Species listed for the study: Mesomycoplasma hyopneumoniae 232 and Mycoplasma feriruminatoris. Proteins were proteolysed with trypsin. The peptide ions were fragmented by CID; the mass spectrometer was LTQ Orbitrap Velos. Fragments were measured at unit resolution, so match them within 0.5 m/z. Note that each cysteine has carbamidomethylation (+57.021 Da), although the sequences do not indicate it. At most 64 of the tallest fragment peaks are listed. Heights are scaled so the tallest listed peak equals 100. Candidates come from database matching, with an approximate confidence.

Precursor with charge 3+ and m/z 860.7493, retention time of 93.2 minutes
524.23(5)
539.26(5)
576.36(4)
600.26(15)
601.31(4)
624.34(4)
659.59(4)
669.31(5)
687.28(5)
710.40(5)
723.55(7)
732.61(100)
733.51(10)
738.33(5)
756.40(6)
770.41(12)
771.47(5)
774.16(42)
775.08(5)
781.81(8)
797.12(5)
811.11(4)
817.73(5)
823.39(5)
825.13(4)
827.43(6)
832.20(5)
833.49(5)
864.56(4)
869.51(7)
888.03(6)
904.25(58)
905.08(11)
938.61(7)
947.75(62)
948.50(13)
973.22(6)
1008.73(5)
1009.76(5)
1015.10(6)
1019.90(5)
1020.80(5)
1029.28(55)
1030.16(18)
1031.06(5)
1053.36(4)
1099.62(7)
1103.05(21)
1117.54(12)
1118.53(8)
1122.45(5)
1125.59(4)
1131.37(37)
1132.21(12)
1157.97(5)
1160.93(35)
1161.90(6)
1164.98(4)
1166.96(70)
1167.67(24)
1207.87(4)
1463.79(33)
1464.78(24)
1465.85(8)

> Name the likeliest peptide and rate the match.
#1 TM[+15.9949]AGFYSPFVPGWDTHGLPIENK	99%

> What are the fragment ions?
{"732.61": "y13^2", "1166.96": "y21^2", "947.75": "y17^2", "904.25": "y16^2", "1029.28": "y18^2", "774.16": "b7", "1131.37": "y20^2", "1160.93": "b21^2", "1463.79": "y13", "1464.78": "y13 isotope", "600.26": "y5", "770.41": "y7", "1117.54": "b10", "781.81": "y14^2", "1118.53": "b10 isotope", "524.23": "b5", "669.31": "b6-18", "687.28": "b6", "771.47": "y7 isotope", "775.08": "b7 isotope", "601.31": "y5 isotope"}

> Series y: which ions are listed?
y5, y7, y13, y14, y16, y17, y18, y20 and y21.

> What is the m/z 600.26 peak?
m/z 600.26 is labelled y5, which refers to the last 5 residues (PIENK), charge 1+.

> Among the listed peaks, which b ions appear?
b5, b6, b7, b10 and b21.

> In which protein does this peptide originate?
Isoleucine--tRNA ligase (ileS, Q602B7, Mesomycoplasma hyopneumoniae), residues 85 to 107.